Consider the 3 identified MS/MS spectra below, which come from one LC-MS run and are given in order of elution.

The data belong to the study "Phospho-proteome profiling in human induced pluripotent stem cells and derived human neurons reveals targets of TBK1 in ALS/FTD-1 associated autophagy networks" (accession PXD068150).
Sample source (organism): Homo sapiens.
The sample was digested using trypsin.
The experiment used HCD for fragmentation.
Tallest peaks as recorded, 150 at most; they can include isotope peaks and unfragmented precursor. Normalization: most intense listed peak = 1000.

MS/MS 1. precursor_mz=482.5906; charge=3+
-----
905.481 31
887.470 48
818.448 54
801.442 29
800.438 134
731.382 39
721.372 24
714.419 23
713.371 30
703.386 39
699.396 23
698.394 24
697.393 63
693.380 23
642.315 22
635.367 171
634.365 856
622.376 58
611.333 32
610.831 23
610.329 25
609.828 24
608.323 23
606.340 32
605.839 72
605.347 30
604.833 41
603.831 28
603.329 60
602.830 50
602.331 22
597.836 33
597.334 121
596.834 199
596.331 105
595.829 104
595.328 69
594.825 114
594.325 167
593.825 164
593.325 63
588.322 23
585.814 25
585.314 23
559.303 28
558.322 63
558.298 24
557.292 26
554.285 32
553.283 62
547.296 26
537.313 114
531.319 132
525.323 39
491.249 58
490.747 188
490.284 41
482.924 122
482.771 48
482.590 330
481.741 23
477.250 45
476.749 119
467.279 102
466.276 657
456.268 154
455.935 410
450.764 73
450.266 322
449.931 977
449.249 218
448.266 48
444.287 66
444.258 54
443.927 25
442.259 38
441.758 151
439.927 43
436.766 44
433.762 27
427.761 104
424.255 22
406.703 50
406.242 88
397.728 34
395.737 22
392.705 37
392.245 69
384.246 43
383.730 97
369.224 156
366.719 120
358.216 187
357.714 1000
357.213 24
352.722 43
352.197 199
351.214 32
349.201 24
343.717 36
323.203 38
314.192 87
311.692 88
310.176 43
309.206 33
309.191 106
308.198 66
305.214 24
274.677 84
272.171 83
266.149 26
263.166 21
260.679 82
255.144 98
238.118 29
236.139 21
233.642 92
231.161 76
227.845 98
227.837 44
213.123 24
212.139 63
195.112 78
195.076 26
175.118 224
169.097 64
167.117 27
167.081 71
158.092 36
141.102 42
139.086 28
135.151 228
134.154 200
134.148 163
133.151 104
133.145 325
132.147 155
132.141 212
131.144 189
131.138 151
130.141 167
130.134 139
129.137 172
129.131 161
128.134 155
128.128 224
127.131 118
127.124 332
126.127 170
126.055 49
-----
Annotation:
175.118  y1
272.171  y2
369.224  y3
466.276  y4
233.642  y4^2
537.313  y5
634.365  y6
231.161  b1^2
274.677  b2^2
323.203  b3^2
406.703  b4^2
490.747  b6^2
158.092  y1-NH3
255.144  y2-NH3
351.214  y3-H2O
352.197  y3-NH3
448.266  y4-H2O
449.249  y4-NH3
703.386  y7-H3PO4
800.438  y8-H3PO4
887.470  y9-H3PO4
531.319  b2-NH3
714.419  b4-H3PO4
357.714  b4-H3PO4^2
406.242  b5-H3PO4^2
441.758  b6-H3PO4^2
490.284  b7-H3PO4^2
449.931  p-H3PO4^3
482.590  p^3
141.102  internal PA-CO
167.117  internal PP-CO
169.097  internal PA
195.112  internal PP
266.149  internal PAP
305.214  whole tag
126.127  reporter ion
127.124  reporter ion
127.131  reporter ion
128.128  reporter ion
128.134  reporter ion
129.131  reporter ion
129.137  reporter ion
130.134  reporter ion
130.141  reporter ion
131.138  reporter ion
131.144  reporter ion
132.141  reporter ion
132.147  reporter ion
133.145  reporter ion
133.151  reporter ion
134.148  reporter ion
134.154  reporter ion
135.151  reporter ion
358.216  b4-H3PO4^2 isotope
442.259  b6-H3PO4^2 isotope
450.266  p-H3PO4^3 isotope
467.279  y4 isotope
482.924  p^3 isotope
491.249  b6^2 isotope
635.367  y6 isotope
801.442  y8-H3PO4 isotope
First choice: (+304.21)-RSPS(+79.97)PAPPPR (strong, 95%)
Formula: C54[13C]7H102N17[15N]2O19P; Monoisotopic mass: 1444.7513 Da; Share of listed intensity explained: 68%; Neutral mass: 1444.750 Da

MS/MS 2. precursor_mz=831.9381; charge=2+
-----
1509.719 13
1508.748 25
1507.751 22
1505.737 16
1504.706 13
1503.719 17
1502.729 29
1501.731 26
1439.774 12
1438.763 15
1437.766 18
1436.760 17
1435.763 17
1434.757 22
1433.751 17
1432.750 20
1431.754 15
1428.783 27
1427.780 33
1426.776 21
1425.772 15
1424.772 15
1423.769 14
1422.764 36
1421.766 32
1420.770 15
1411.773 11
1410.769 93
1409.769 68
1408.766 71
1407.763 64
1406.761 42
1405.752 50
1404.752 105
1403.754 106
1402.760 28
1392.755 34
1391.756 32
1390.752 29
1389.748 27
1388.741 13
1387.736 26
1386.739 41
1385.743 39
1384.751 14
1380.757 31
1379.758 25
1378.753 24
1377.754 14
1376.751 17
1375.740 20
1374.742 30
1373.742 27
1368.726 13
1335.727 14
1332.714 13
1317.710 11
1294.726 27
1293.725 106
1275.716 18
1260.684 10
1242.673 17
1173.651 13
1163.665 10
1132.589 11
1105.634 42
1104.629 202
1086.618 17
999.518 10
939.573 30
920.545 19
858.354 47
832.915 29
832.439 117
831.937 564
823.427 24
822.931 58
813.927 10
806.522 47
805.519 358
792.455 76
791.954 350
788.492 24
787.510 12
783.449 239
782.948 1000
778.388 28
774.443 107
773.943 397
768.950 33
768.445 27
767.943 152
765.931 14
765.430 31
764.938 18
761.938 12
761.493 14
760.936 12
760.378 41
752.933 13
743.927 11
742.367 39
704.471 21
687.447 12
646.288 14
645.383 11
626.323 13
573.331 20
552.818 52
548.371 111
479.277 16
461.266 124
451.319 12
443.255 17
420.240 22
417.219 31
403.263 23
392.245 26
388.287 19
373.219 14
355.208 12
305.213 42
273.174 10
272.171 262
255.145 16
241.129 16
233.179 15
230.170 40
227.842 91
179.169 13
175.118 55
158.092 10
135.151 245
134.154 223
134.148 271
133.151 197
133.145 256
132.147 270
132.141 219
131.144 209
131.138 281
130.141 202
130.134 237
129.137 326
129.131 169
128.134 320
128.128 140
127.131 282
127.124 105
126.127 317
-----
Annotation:
451.319  y1
548.371  y2
704.471  y3
805.519  y4
403.263  y4^2
920.545  y5
1104.629  y7
552.818  y7^2
392.245  b1
858.354  b5
687.447  y3-NH3
787.510  y4-H2O
788.492  y4-NH3
1086.618  y7-H2O
1173.651  y8-H3PO4
461.266  b2-H3PO4
760.378  b5-H3PO4
782.948  p-H3PO4^2
822.931  p-H2O^2
831.937  p^2
355.208  internal TRP
305.213  whole tag
126.127  reporter ion
127.124  reporter ion
127.131  reporter ion
128.128  reporter ion
128.134  reporter ion
129.131  reporter ion
129.137  reporter ion
130.134  reporter ion
130.141  reporter ion
131.138  reporter ion
131.144  reporter ion
132.141  reporter ion
132.147  reporter ion
133.145  reporter ion
133.151  reporter ion
134.148  reporter ion
134.154  reporter ion
135.151  reporter ion
783.449  p-H3PO4^2 isotope
806.522  y4 isotope
823.427  p-H2O^2 isotope
832.439  p^2 isotope
1105.634  y7 isotope
First choice: (+304.21)-SS(+79.97)PSDTRPK(+304.21) (very strong, 99%)
Formula: C55[13C]14H118N15[15N]4O25P; Monoisotopic mass: 1661.8635 Da; Share of listed intensity explained: 65%; Neutral mass: 1661.862 Da

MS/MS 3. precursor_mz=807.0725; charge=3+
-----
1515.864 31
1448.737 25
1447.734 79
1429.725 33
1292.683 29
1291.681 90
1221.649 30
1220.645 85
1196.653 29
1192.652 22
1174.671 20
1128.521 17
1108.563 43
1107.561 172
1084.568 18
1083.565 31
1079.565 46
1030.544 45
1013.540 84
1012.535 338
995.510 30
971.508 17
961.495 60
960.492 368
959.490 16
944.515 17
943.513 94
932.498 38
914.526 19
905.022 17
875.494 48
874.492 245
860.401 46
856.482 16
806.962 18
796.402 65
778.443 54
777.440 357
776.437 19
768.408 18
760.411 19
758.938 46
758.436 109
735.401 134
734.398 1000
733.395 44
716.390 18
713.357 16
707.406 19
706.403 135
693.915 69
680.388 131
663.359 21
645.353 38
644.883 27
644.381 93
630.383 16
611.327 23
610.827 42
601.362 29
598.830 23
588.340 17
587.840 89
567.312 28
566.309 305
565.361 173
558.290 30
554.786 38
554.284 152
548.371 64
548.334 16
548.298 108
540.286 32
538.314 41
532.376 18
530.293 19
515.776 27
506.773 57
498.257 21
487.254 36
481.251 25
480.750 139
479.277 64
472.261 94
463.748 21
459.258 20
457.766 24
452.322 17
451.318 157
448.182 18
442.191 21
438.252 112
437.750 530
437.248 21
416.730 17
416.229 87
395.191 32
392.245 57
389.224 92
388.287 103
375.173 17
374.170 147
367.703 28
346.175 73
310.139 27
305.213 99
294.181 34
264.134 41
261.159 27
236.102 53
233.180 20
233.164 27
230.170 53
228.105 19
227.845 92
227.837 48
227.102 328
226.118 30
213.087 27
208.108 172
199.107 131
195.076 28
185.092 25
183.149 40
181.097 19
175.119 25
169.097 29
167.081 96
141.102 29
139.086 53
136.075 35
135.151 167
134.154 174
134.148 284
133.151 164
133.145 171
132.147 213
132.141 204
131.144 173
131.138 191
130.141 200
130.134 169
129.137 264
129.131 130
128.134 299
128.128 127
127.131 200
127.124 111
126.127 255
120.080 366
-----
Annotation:
451.318  y1
565.361  y2
680.388  y3
777.440  y4
389.224  y4^2
874.492  y5
437.750  y5^2
1128.521  y7
392.245  b1
479.277  b2
566.309  b3
663.359  b4
734.398  b5
960.492  b7
1107.561  b8
1220.645  b9
1291.681  b10
548.334  y2-NH3
760.411  y4-NH3
856.482  y5-H2O
943.513  y6-H3PO4
472.261  y6-H3PO4^2
1030.544  y7-H3PO4
515.776  y7-H3PO4^2
548.298  b3-H2O
645.353  b4-H2O
716.390  b5-H2O
1447.734  b12-H3PO4
538.314  a3
706.403  a5
932.498  a7
1079.565  a8
1192.652  a9
141.102  internal PA-CO
167.081  internal SP-H2O
169.097  internal PA
185.092  internal SP
199.107  internal PE-CO
213.087  internal PD
227.102  internal PE
233.164  internal FL-CO
261.159  internal FL
310.139  internal PPD
374.170  internal PEF
395.191  internal PAPE
487.254  internal PEFL
558.290  internal PEFLA
120.080  imm. F
305.213  whole tag
126.127  reporter ion
127.124  reporter ion
127.131  reporter ion
128.128  reporter ion
128.134  reporter ion
129.131  reporter ion
129.137  reporter ion
130.134  reporter ion
130.141  reporter ion
131.138  reporter ion
131.144  reporter ion
132.141  reporter ion
132.147  reporter ion
133.145  reporter ion
133.151  reporter ion
134.148  reporter ion
134.154  reporter ion
135.151  reporter ion
228.105  internal PE isotope
375.173  internal PEF isotope
438.252  y5^2 isotope
452.322  y1 isotope
567.312  b3 isotope
707.406  a5 isotope
735.401  b5 isotope
778.443  y4 isotope
875.494  y5 isotope
944.515  y6-H3PO4 isotope
961.495  b7 isotope
1108.563  b8 isotope
1221.649  b9 isotope
1292.683  b10 isotope
1448.737  b12-H3PO4 isotope
First choice: (+304.21)-SSSPAPEFLASS(+79.97)PPDNK(+304.21) (very strong, 98%)
Formula: C91[13C]14H166N21[15N]4O37P; Monoisotopic mass: 2418.1965 Da; Share of listed intensity explained: 76%; Neutral mass: 2418.196 Da